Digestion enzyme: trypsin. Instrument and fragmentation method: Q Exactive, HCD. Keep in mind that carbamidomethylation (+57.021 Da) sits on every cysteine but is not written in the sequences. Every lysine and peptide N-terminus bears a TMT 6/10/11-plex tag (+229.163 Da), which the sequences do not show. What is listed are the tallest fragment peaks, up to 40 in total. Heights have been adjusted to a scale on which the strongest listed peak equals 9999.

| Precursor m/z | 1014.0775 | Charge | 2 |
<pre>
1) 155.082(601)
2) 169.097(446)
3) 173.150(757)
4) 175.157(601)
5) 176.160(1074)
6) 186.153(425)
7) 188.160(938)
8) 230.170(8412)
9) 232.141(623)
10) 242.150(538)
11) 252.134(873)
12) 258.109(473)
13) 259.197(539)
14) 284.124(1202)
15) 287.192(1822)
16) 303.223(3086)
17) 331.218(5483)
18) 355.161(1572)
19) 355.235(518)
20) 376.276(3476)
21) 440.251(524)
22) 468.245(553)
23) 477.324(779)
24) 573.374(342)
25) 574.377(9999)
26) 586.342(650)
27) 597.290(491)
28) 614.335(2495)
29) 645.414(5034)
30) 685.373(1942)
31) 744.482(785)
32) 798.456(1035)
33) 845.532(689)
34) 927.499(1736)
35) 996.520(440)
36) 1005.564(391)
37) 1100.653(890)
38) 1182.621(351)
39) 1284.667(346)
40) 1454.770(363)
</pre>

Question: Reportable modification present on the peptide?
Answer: No, there is none to report.

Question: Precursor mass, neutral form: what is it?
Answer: 2026.140 Da, found by subtracting 1.00728 from the m/z and multiplying the difference by 2.

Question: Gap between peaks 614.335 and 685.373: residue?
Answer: A difference of 71.038 is observed; it matches alanine (A), residue mass 71.037.

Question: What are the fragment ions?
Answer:
155.082,internal PG
169.097,internal PA
230.170,whole tag
258.109,internal GEA
284.124,internal PGE
303.223,a1+
331.218,b1+
355.161,internal PGEA
376.276,y1+
440.251,internal PATVA
468.245,internal PGEAL
477.324,y2+
574.377,y3+
586.342,a4+
597.290,internal PGEALE
614.335,b4+
645.414,y4+
685.373,b5+
744.482,y5+
798.456,b6+
845.532,y6+
927.499,b7+
996.520,b8-H2O+
1005.564,prec-NH3++
1100.653,y9+
1182.621,b10+

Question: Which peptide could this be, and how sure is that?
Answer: TPGEALESPATVAPTK
Certainty: 99%